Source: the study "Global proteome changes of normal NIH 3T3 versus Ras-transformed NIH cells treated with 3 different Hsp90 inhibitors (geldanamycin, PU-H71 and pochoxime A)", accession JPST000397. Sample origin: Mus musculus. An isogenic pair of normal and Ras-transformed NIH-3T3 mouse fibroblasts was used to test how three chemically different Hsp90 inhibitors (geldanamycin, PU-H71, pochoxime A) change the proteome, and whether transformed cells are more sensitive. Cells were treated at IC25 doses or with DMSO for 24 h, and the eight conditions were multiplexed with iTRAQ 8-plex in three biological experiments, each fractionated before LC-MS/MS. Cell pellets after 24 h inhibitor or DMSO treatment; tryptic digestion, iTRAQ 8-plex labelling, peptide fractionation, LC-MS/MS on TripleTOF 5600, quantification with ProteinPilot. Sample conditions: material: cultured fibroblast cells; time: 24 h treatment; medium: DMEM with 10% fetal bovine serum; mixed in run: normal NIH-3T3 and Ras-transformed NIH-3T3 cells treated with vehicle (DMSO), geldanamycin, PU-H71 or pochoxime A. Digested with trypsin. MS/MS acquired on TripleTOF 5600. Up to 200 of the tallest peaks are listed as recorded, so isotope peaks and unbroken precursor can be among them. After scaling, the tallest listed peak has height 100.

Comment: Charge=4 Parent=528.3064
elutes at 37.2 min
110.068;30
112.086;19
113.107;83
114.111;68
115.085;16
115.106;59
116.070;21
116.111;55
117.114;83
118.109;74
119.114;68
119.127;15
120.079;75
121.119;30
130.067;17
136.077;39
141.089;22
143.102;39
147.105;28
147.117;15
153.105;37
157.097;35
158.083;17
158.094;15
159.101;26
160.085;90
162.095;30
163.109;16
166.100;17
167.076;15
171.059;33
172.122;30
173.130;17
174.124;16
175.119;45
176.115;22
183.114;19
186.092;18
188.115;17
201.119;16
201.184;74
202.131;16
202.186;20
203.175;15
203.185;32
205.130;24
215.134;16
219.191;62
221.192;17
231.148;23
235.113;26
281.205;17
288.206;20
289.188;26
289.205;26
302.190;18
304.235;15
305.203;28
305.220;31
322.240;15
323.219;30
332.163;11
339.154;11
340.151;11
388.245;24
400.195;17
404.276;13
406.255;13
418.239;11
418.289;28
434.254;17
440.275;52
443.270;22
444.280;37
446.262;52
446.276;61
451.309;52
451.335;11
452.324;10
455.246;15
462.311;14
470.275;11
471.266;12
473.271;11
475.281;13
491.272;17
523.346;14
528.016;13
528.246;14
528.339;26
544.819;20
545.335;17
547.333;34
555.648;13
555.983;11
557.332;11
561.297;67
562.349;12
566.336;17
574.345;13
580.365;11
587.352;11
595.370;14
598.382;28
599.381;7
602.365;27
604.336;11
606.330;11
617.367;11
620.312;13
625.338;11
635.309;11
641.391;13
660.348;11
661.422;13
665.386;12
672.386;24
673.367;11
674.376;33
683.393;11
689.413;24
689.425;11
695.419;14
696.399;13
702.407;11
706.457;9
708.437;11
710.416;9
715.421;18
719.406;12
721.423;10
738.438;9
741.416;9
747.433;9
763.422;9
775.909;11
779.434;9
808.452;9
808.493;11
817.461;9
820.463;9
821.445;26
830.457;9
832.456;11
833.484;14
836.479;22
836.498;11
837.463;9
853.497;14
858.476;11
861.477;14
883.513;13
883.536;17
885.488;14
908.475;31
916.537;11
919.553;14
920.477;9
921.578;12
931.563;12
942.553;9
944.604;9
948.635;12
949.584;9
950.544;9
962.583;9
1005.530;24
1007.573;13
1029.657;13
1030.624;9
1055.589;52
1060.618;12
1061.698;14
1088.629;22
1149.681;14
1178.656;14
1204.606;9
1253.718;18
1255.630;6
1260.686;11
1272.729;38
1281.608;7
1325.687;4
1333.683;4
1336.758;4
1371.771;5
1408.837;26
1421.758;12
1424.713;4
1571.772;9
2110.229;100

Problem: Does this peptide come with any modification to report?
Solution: Yes, it is modified: an iTRAQ 8-plex tag on the N-terminus.

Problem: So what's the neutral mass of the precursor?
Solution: It comes to 2109.196 Da, via (m/z − 1.00728) × 4.

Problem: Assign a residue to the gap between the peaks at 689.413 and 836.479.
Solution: Delta = 147.066; match: phenylalanine (F) (residue mass 147.068).

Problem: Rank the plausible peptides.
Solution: [+304.2054]-RVEFLRPSFIDGTIR
Match confidence: very high
Could also be: none found

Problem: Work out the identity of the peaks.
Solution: 112.09 is R-NH3 immonium | 113.11 is tag reporter | 114.11 is tag reporter | 115.11 is tag reporter | 116.11 is tag reporter | 117.11 is tag reporter | 118.11 is tag reporter | 119.11 is tag reporter | 121.12 is tag reporter | 158.09 is y1-NH3 | 175.12 is y1 | 288.21 is y2 | 446.28 is y4 | 475.28 is b5 2+ | 544.82 is b6-NH3 2+ | 555.65 is b11 3+ | 555.98 is b11 3+ iso1 | 561.30 is y5 | 661.42 is a3 | 672.39 is b3-NH3 | 674.38 is y6 | 689.41 is b3 | 775.91 is y13 2+ | 808.49 is a4 | 821.45 is y7 | 836.48 is b4 | 861.48 is b12 2+ | 908.48 is y8 | 921.58 is a5 | 931.56 is b5-H2O | 949.58 is b5 | 1005.53 is y9 | 1088.63 is b6-NH3 | 1272.73 is b8-NH3 | 1421.76 is y12

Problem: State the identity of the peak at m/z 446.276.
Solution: Peak m/z 446.276 -> y4: the last 4 residues (GTIR), charge 1+.

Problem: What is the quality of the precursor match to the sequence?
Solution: Error in ppm: -1.7 (calculated m/z 528.3073).

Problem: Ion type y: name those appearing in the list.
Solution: y1, y2, y4, y5, y6, y7, y8, y9, y12 and y13.